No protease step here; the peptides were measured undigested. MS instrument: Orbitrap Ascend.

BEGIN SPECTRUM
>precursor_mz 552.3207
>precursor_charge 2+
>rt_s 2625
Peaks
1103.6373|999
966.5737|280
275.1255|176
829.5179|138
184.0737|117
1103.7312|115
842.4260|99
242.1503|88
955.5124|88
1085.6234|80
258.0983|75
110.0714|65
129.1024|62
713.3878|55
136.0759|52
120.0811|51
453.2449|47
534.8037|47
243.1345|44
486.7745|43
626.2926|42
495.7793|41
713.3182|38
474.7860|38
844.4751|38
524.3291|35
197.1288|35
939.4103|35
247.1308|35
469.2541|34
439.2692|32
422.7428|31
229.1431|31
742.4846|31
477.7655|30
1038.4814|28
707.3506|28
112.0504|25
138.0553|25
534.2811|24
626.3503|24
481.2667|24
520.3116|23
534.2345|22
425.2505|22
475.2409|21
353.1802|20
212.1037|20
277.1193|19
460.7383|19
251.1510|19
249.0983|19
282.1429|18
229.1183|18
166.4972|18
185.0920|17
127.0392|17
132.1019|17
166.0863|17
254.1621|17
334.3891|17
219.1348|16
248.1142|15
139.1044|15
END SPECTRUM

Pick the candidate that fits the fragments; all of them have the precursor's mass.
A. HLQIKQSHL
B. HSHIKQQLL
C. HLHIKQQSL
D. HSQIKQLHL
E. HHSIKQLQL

E (HHSIKQLQL).

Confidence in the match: 0.99
Ion assignments:
* 110.07 = H immonium
* 132.10 = y1
* 229.12 = b4-H2O 2+
* 242.15 = y2-H2O
* 243.13 = y2-NH3
* 247.13 = a2
* 275.13 = b2
* 422.74 = b7 2+
* 474.79 = y8-H2O 2+
* 475.24 = b4
* 477.77 = b8-H2O 2+
* 486.77 = b8 2+
* 713.39 = b6-H2O
* 742.48 = y6
* 829.52 = y7
* 844.48 = b7
* 955.51 = b8-NH3
* 966.57 = y8
* 1103.64 = precursor